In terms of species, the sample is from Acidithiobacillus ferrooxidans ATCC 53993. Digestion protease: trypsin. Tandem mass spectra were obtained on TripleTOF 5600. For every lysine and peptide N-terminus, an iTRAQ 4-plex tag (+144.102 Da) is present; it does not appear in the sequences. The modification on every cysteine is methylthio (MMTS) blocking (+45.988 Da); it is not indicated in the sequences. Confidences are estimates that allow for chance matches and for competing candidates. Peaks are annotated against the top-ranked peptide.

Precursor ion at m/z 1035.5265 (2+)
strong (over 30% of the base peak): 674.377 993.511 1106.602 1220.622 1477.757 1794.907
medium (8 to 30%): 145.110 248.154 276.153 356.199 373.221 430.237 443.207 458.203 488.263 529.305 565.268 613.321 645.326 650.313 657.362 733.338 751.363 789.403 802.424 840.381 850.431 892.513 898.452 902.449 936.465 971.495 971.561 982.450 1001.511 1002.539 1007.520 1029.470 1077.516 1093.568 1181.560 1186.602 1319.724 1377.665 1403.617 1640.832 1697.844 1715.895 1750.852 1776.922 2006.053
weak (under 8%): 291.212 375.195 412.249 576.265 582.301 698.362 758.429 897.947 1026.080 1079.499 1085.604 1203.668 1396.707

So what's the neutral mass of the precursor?
Result 2069.038 Da; calc: (m/z − 1.00728) × 2.

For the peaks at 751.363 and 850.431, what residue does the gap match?
Observed 99.068, residue mass 99.068, matched to valine (V).

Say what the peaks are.
cleaved tag at 145.11; a1 at 248.15; b1 at 276.15; y3-NH3 at 356.20; y3 at 373.22; b5 at 650.31; y6-NH3 at 657.36; y6 at 674.38; b6-H2O at 733.34; b6 at 751.36; y7 at 789.40; b7 at 850.43; y17++ at 897.95; y8 at 936.47; y9 at 993.51; y10 at 1106.60; y11 at 1220.62; y12 at 1319.72; y14 at 1477.76; y15 at 1640.83; b15 at 1697.84; y17-H2O at 1776.92; b16 at 1794.91

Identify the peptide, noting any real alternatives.
MPGYGTVNLGFDSTIPTR
ID confidence: 99%

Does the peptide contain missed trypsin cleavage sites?
None were missed.

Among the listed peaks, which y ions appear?
y3, y6, y7, y8, y9, y10, y11, y12, y14, y15 and y17.

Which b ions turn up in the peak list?
b1, b5, b6, b7, b15 and b16.

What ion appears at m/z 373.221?
The peak at m/z 373.221 belongs to y3, i.e. the last 3 residues (PTR), charge 1+.